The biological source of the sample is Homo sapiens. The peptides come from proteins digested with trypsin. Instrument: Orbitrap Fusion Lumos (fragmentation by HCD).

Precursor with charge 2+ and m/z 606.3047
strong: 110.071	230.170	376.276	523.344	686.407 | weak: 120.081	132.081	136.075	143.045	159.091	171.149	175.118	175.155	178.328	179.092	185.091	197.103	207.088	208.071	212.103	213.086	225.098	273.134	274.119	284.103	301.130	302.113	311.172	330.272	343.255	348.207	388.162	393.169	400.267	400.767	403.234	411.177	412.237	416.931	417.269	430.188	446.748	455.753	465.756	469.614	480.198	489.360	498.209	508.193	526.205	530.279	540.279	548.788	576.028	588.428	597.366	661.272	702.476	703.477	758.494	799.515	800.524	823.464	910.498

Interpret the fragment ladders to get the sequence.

The precursor appears at m/z 606.3047 with charge 2+; its neutral mass is 1210.595 Da.

With water plus a proton (19.018) as the starting point, the y ladder from the C-terminus reads:
y1 376.276: +357.258 = K(+229.16)
y2 523.344: +147.068 = F
y3 686.407: +163.063 = Y
y4 823.464: +137.057 = H
y5 910.498: +87.034 = S
From the end of the y ladder to the whole peptide (MH+): 301.10 = a gap that fits D + W (order open)

The b series is read from the N-terminus and starts from a proton (1.007):
b2 302.113: +301.106 = a gap that fits D + W (order open)
b4 526.205: +224.092 = a gap that fits H + S (order open)
Spacing between the final b ion and MH+ minus water: 667.39 = an open gap

Together the steps give <301.106>SHYFK[TMT6plex], with each open stretch written as its mass.

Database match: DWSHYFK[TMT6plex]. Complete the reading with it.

DW weighs 301.106, for the gap of 301.106.
Peptide mass: 1210.597 Da (calculated).

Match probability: 0.99
Assigned peaks:
m/z 376.276: y1+
m/z 523.344: y2+
m/z 686.407: y3+
m/z 823.464: y4+
m/z 412.237: y4++
m/z 910.498: y5+
m/z 455.753: y5++
m/z 548.788: y6++
m/z 302.113: b2+
m/z 526.205: b4+
m/z 446.748: y5-H2O++
m/z 540.279: y6-NH3++
m/z 284.103: b2-H2O+
m/z 508.193: b4-H2O+
m/z 274.119: a2+
m/z 498.209: a4+
m/z 197.103: int. SH-CO
m/z 207.088: int. SH-H2O
m/z 225.098: int. SH
m/z 273.134: int. HY-CO
m/z 301.130: int. HY
m/z 388.162: int. SHY
m/z 393.169: int. WSH-H2O
m/z 411.177: int. WSH
m/z 110.071: immonium H
m/z 120.081: immonium F
m/z 136.075: immonium Y
m/z 159.091: immonium W
m/z 230.170: whole tag